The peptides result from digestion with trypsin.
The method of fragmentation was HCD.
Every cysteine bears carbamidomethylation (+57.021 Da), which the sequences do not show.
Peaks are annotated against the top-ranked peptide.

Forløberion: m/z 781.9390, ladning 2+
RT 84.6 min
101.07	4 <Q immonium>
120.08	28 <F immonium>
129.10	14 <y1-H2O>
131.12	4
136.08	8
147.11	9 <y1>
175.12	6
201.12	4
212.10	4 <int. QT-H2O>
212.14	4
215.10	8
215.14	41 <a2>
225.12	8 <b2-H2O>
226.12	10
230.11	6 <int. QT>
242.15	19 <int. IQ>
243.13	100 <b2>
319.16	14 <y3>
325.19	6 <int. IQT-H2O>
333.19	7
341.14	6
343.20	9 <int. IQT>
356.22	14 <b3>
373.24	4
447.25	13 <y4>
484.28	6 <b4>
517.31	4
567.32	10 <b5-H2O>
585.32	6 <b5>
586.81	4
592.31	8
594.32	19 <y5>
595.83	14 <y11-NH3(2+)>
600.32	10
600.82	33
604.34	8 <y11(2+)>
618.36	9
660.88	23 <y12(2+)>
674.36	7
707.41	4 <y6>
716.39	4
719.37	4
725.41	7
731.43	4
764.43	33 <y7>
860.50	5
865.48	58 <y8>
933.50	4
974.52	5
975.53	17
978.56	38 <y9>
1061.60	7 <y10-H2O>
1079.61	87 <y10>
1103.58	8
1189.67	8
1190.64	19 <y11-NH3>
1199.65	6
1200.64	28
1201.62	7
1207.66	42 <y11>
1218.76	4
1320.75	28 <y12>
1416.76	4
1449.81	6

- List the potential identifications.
  IEIQTLTGLFKGDK 99%